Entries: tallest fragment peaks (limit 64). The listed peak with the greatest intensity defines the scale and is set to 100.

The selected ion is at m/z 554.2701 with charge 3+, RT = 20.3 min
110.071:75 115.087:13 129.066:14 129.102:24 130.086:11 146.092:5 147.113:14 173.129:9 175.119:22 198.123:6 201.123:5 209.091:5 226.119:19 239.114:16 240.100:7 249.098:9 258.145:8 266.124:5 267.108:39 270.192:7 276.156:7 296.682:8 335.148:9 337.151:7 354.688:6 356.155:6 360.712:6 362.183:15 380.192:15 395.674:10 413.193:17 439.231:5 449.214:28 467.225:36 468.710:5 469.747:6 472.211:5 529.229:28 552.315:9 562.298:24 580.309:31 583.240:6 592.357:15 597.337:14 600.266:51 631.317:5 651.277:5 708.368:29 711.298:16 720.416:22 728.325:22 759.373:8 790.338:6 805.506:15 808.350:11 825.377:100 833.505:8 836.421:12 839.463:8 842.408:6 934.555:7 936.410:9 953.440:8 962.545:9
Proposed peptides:
* HELSLQQPQAGHC[+57.0215]R | 99%
Modified residues: carbamidomethylation on C13 | Monoisotopic mass: 1659.7900 Da | Error: -0.9 ppm | Share of listed intensity explained: 73% | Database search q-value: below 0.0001 | Protein: E3 ubiquitin-protein ligase SMURF1 (SMURF1, Q9HCE7) | Position in protein: 387-400 | Species: Homo sapiens | Observed mass: 1659.788 Da
Ion assignments:
ion	m/z
imm. H	110.07
internal AG	129.07
internal LS-CO	173.13
y1	175.12
internal QP-CO	198.12
internal LS	201.12
internal QP	226.12
a2	239.11
b2-H2O	249.10
internal AGH	266.12
b2	267.11
y2	335.15
b6^2+	354.69
y6-NH3^2+	356.16
b3-H2O	362.18
b3	380.19
y7^2+	413.19
a4	439.23
b4-H2O	449.21
b4	467.23
y8-NH3^2+	468.71
y3	472.21
y4	529.23
a5	552.32
b5-H2O	562.30
b5	580.31
y5-NH3	583.24
y5	600.27
b6	708.37
y6-NH3	711.30
y6	728.33
y7-NH3	808.35
y7	825.38
b7	836.42
y8-NH3	936.41
y8	953.44
Probably mixed in: RLPPQQIEK [z=2] - y1 147.11, b2 270.19, y2 276.16, b5 592.36, b6 720.42, y7 839.46, b8 962.55

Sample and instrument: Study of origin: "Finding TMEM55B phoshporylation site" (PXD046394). The sample comes from Homo sapiens. Recorded for this sample: strain: U2OS; material: cells; genotype: TMEM55B wild type-GFP expression (adenovirus); treatment: sodium arsenite; dose: 300 µM; time: 2 h; extract: GFP pull-down, gel band, chymotrypsin digest. The spectra come from Orbitrap Fusion Lumos, and fragmentation was by HCD.